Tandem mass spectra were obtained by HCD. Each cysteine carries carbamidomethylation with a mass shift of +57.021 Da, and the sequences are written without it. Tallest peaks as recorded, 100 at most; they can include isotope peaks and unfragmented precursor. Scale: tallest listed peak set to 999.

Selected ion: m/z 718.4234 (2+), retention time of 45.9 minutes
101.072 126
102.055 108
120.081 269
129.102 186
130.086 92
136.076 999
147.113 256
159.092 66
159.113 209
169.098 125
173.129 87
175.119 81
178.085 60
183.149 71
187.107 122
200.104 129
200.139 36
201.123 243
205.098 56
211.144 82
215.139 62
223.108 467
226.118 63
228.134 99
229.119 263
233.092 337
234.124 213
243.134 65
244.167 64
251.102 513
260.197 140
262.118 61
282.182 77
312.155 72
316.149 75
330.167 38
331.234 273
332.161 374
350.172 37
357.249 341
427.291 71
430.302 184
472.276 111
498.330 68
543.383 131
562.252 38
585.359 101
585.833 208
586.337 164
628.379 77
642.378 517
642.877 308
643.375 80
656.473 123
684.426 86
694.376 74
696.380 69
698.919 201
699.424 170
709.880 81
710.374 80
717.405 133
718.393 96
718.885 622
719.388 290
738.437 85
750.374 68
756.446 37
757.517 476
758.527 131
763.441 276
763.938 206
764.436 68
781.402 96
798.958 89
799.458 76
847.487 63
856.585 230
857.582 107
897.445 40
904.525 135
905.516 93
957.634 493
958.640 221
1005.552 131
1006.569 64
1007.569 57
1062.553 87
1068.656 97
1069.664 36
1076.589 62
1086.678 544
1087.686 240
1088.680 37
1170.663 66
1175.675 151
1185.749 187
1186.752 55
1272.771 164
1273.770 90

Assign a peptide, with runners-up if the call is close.
YSVETVTLLVALK
Confidence: very high

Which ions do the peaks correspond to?
immonium E 102.055, y1-H2O 129.102, y1-NH3 130.086, immonium Y 136.076, y1 147.113, int(SV-CO) 159.113, int(SV-H2O) 169.098, int(TV-CO) 173.129, int(SV) 187.107, int(TV) 201.123, int(TL) 215.139, a2 223.108, int(VE) 229.119, b2-H2O 233.092, b2 251.102, y2 260.197, int(VET-H2O) 312.155, int(SVE) 316.149, int(VET) 330.167, y3 331.234, b3-H2O 332.161, b3 350.172, int(VTLL) 427.291, y4 430.302, y5 543.383, b5-H2O 562.252, y12-NH3^2 628.379, y6 656.473, y7 757.517, y7 iso1 758.527, y8 856.585, y8 iso1 857.582, y9 957.634, y9 iso1 958.640, y10-H2O 1068.656, y10-H2O iso1 1069.664, y10 1086.678, y10 iso1 1087.686, y10 iso2 1088.680, y11 1185.749, y11 iso1 1186.752, y12 1272.771, y12 iso1 1273.770

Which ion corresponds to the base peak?
The identity of the m/z 136.076 peak is immonium Y: the immonium ion of tyrosine.

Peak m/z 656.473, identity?
The peak at m/z 656.473 is the ion y6, which here means the last 6 residues (LLVALK), charge 1+.

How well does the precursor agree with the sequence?
Calculated m/z 718.4240 implies an error of -0.8 ppm.